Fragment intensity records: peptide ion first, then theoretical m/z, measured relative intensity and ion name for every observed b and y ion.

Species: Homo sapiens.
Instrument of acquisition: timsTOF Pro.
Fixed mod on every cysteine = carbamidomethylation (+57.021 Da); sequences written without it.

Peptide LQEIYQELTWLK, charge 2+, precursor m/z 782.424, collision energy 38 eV
242.150, 785 b2
260.197, 717 y2
371.193, 999 b3
446.276, 358 y3
484.277, 503 b4
547.324, 317 y4
647.340, 538 b5
660.408, 358 y5
789.451, 682 y6
904.441, 214 b7
917.509, 751 y7
1017.525, 441 b8
1080.572, 565 y8
1193.656, 427 y9
1304.652, 96 b10
1322.699, 248 y10

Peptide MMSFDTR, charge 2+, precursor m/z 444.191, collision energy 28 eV
263.088, 206 b2
276.167, 380 y2
350.120, 340 b3
391.194, 291 y3
538.262, 392 y4
625.294, 999 y5
756.334, 433 y6

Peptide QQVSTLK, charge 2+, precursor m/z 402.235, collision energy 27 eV
260.197, 650 y2
356.193, 384 b3
361.245, 615 y3
448.277, 999 y4
544.273, 426 b5
547.345, 739 y5
657.357, 656 b6
675.404, 591 y6

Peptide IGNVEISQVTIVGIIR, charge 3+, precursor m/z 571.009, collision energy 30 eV
401.287, 229 y3
458.309, 586 y4
513.267, 365 b5
557.377, 999 y5
626.351, 530 b6
670.461, 301 y6
771.509, 538 y7
841.441, 626 b8
870.577, 148 y8
998.636, 598 y9
1041.557, 177 b10

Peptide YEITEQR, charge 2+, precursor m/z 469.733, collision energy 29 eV
293.113, 172 b2
303.178, 96 y2
432.220, 240 y3
533.268, 499 y4
646.352, 999 y5
775.394, 403 y6

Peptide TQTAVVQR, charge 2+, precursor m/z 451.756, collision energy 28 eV
230.114, 38 b2
303.178, 136 y2
331.161, 154 b3
402.246, 352 y3
501.314, 323 y4
572.352, 307 y5
600.335, 56 b6
673.399, 999 y6
728.394, 104 b7
801.458, 139 y7

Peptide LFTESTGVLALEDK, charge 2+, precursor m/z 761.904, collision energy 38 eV
362.207, 487 b3
391.182, 999 y3
491.250, 512 b4
575.304, 764 y5
688.388, 403 y6
787.456, 537 y7
844.477, 562 y8
945.525, 672 y9
1032.557, 462 y10
1161.600, 546 y11
1262.647, 403 y12

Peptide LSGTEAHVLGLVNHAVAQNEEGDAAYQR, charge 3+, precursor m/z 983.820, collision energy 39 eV
559.272, 436 b6
676.297, 999 y12++
696.331, 285 b7
750.402, 781 b15++
780.363, 618 y7
795.400, 339 b8
899.484, 684 b18++
909.406, 406 y8
1351.587, 902 y12

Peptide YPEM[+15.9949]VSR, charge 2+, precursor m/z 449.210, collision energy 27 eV
262.151, 789 y2
361.219, 586 y3
390.166, 511 b3
508.255, 308 y4
537.201, 300 b4
637.297, 999 y5
723.302, 766 b6
734.350, 999 y6

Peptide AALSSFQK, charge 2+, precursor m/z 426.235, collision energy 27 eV
422.240, 707 y3
509.272, 571 y4
577.298, 258 b6
596.304, 999 y5
709.388, 408 y6
780.425, 843 y7

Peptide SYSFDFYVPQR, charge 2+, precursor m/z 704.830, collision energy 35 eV
251.103, 500 b2
338.135, 544 b3
400.230, 367 y3
499.299, 999 y4
600.230, 291 b5
662.362, 417 y5
747.298, 455 b6
809.430, 544 y6
924.457, 563 y7
1071.526, 519 y8
1158.558, 278 y9

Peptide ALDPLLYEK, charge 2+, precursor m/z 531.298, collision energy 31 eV
439.219, 999 y3
552.303, 704 y4
665.387, 488 y5
762.440, 482 y6
877.467, 840 y7
990.551, 449 y8

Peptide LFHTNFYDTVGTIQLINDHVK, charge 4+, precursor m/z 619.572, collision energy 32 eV
383.240, 614 y3
499.266, 574 b4
519.738, 614 b8++
570.261, 999 b9++
590.838, 708 y10++
612.310, 212 y5
613.309, 826 b5
725.394, 590 y6
760.378, 724 b6
838.478, 511 y7
923.441, 464 b7
966.537, 566 y8
1038.468, 440 b8
1079.621, 488 y9
1237.690, 614 y11

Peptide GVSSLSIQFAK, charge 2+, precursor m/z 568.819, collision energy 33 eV
365.218, 632 y3
493.277, 591 y4
606.361, 523 y5
693.393, 999 y6
806.477, 544 y7
893.509, 353 y8
980.541, 686 y9
990.525, 435 b10